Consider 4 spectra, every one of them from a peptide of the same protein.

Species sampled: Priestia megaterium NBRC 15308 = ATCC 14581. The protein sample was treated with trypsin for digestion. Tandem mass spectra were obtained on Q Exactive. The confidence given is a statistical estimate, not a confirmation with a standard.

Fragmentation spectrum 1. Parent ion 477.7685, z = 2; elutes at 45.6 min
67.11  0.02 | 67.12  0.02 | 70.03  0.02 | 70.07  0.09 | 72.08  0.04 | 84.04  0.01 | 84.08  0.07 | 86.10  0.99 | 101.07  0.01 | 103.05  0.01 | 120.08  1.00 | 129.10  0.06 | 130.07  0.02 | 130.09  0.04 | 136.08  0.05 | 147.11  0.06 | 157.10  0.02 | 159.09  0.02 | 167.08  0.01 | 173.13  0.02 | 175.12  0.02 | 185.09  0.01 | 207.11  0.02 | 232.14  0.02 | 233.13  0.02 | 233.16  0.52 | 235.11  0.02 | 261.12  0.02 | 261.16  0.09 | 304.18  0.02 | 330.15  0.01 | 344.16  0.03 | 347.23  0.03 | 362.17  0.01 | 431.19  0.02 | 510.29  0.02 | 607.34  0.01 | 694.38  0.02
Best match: LFSPYTVK - 99%
Matched peaks:
* 70.07 = imm P
* 72.08 = imm V
* 84.08 = imm K-NH3
* 86.10 = imm L/I
* 120.08 = imm F
* 129.10 = y1-H2O
* 130.09 = y1-NH3
* 136.08 = imm Y
* 147.11 = y1
* 157.10 = int(SP-CO)
* 167.08 = int(SP-H2O)
* 185.09 = int(SP)
* 207.11 = int(FS-CO)
* 233.13 = int(PY-CO)
* 233.16 = a2
* 235.11 = int(FS)
* 261.12 = int(PY)
* 261.16 = b2
* 304.18 = y5^2
* 344.16 = int(PYT-H2O)
* 347.23 = y3
* 362.17 = int(PYT)
* 510.29 = y4
* 607.34 = y5
* 694.38 = y6

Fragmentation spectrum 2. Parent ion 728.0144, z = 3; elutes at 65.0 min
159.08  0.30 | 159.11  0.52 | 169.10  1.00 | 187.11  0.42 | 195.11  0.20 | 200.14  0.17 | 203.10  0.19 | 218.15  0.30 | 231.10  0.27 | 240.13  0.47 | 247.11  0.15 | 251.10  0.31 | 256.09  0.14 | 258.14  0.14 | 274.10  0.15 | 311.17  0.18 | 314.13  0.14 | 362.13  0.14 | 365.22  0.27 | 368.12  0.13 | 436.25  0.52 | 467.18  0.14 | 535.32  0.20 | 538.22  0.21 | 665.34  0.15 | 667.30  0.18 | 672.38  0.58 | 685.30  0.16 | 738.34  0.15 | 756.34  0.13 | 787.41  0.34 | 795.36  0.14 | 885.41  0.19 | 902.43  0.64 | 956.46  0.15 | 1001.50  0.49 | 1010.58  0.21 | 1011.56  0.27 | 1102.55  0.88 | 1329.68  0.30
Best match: VSASDYTEGGLTVDDHVAFAK - 99%
Matched peaks:
* 159.08 = int(SA)
* 159.11 = a2
* 169.10 = b2-H2O
* 187.11 = b2
* 200.14 = y2-H2O
* 203.10 = int(TE-CO)
* 218.15 = y2
* 231.10 = int(TE)
* 240.13 = b3-H2O
* 256.09 = int(ASD-H2O)
* 258.14 = b3
* 274.10 = int(ASD)
* 365.22 = y3
* 368.12 = int(DDH)
* 436.25 = y4
* 467.18 = int(VDDH)
* 535.32 = y5
* 665.34 = y13^2
* 672.38 = y6
* 787.41 = y7
* 885.41 = y8-NH3
* 902.43 = y8
* 1001.50 = y9
* 1102.55 = y10
* 1329.68 = y13

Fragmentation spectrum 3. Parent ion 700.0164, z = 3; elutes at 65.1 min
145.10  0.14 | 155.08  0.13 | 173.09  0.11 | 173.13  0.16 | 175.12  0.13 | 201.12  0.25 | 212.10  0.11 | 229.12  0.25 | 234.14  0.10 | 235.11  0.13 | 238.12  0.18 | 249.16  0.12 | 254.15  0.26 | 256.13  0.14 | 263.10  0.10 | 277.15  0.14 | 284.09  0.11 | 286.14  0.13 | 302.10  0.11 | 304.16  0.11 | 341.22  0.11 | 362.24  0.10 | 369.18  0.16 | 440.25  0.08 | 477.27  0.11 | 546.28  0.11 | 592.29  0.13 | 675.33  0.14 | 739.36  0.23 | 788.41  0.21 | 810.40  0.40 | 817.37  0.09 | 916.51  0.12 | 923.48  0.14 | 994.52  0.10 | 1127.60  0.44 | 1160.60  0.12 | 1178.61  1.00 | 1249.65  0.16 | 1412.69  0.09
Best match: ATVEGDIYAPSAIAFDDKSK - 99%
Matched peaks:
* 145.10 = a2
* 155.08 = b2-H2O
* 173.09 = b2
* 173.13 = int(TV-CO)
* 201.12 = int(TV)
* 229.12 = int(VE)
* 234.14 = y2
* 235.11 = int(YA)
* 238.12 = int(APS-H2O)
* 249.16 = int(IY-CO)
* 254.15 = b3-H2O
* 256.13 = int(APS)
* 263.10 = int(FD)
* 277.15 = int(IY)
* 284.09 = int(EGD-H2O)
* 286.14 = int(VEG)
* 302.10 = int(EGD)
* 362.24 = y3
* 440.25 = int(PSAIA)
* 477.27 = y4
* 592.29 = y5
* 739.36 = y6
* 810.40 = y7
* 923.48 = y8
* 994.52 = y9
* 1160.60 = y11-H2O
* 1178.61 = y11
* 1249.65 = y12
* 1412.69 = y13

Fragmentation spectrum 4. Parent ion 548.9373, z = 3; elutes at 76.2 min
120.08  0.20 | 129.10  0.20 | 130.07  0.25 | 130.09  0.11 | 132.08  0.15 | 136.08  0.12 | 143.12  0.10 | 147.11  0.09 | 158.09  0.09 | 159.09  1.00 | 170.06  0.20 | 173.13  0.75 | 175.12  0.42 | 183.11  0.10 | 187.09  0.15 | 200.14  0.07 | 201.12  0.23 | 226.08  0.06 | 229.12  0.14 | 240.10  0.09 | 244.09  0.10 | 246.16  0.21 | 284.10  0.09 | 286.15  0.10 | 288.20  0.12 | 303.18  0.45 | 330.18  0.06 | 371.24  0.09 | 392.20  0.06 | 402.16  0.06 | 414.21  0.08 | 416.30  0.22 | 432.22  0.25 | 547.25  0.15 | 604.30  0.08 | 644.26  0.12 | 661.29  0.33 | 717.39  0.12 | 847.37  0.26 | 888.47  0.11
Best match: ISAQDLGIWNDEQR - 99%
Matched peaks:
* 158.09 = y1-NH3
* 159.09 = imm W
* 173.13 = a2
* 175.12 = y1
* 183.11 = b2-H2O
* 201.12 = b2
* 229.12 = int(DL)
* 244.09 = int(QD)
* 303.18 = y2
* 402.16 = int(SAQD)
* 414.21 = y3-H2O
* 432.22 = y3
* 547.25 = y4
* 644.26 = y5-NH3
* 661.29 = y5
* 847.37 = y6

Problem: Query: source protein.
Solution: NADPH dehydrogenase (namA, A0A0B6A7T5).

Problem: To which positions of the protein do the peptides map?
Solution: LFSPYTVK (5-12), ISAQDLGIWNDEQR (69-82), ATVEGDIYAPSAIAFDDKSK (110-129), VSASDYTEGGLTVDDHVAFAK (216-236).

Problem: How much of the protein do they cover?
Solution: covered=63; length=338 residues; coverage=19%